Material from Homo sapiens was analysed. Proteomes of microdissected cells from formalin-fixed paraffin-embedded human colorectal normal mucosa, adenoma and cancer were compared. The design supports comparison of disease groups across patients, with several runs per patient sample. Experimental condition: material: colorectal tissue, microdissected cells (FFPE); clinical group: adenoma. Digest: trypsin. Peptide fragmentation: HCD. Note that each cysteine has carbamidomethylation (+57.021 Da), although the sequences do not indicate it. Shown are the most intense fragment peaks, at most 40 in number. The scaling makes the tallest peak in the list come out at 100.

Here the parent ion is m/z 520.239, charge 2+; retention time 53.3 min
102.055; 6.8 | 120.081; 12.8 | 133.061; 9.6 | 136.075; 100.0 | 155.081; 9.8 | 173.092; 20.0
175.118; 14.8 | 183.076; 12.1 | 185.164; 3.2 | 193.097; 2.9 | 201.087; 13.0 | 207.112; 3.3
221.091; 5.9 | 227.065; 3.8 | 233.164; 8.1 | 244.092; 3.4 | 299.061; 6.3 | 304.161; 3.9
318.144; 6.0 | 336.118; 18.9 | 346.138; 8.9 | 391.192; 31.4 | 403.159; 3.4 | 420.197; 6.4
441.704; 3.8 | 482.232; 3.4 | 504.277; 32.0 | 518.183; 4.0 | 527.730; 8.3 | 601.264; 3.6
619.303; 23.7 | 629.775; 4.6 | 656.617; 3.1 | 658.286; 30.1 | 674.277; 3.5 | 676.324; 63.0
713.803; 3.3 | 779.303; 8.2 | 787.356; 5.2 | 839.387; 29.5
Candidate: EAYGDISER
Match probability: 99%
Chemical formula: C43H66N12O18 | Explained intensity: 74% | From protein: Polypeptide N-acetylgalactosaminyltransferase 4 (GALNT4, Q8N4A0) | Residues: 404-412 | Species: Homo sapiens
Peak labels: immonium Y = 136.08; y6 = 676.32; y4 = 504.28; y3 = 391.19; y7 = 839.39; y5 = 619.30; a2 = 173.09; int YGD = 336.12; y1 = 175.12; b2 = 201.09; b2-H2O = 183.08; b3-H2O = 346.14; a1 = 102.06; y7 2+ = 420.20; int YG = 221.09; b5-H2O = 518.18; y2 = 304.16; b4-H2O = 403.16; int YG-CO = 193.10